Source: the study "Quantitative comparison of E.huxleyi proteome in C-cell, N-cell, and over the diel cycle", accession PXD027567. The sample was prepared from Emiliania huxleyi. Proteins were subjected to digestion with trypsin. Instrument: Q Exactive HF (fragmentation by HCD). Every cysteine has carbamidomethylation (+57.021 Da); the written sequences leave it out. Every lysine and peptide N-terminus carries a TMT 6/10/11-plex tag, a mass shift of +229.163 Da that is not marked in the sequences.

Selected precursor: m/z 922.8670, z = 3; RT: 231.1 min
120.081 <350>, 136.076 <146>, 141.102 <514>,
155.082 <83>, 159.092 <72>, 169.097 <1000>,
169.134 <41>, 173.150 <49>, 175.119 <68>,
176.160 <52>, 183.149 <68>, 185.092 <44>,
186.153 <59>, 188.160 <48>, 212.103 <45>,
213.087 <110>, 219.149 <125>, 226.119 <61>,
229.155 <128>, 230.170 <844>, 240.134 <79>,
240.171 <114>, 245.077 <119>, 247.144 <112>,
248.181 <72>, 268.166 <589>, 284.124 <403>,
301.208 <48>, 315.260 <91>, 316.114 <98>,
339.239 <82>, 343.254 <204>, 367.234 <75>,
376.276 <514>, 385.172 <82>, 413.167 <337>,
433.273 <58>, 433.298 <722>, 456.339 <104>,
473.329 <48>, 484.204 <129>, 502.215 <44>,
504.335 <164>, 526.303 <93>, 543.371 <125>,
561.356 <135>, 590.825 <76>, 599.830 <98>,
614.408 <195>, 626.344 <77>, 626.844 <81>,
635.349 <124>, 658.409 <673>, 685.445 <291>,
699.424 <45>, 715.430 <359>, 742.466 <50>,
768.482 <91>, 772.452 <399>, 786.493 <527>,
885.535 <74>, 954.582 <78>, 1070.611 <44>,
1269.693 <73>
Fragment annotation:
169.097,int PA
230.170,tag ion
433.298,y(2)
658.409,y(5)
268.166,int PAV
786.493,b(6)
141.102,int PA-CO
376.276,y(1)
284.124,int PAD
772.452,y(7)
715.430,y(6)
120.081,immonium F
413.167,int PADE
685.445,b(5)
343.254,b(1)
614.408,b(4)
504.335,y(3)
561.356,y(4)
484.204,int PADEA
219.149,int VF-CO
543.371,b(3)
245.077,int DE
247.144,int VF
456.339,b(2)
316.114,int ADE
768.482,b(6)-H2O
315.260,a(1)
155.082,int GP
385.172,int TPAD
240.134,int APA
954.582,b(8)
367.234,int PAVV
885.535,y(8)
1269.693,b(11)
226.119,int PGA
212.103,int GGP
Proposed sequence: LLSAATPADEAPAVVFVLGGPGAGK (confident)
Intensity explained: 83%
Cleavages seen: 16 of 24
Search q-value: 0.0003
Precursor neutral mass: 2765.579 Da
Order not shown by the fragments: P7-A8, D9-A11, P12-V17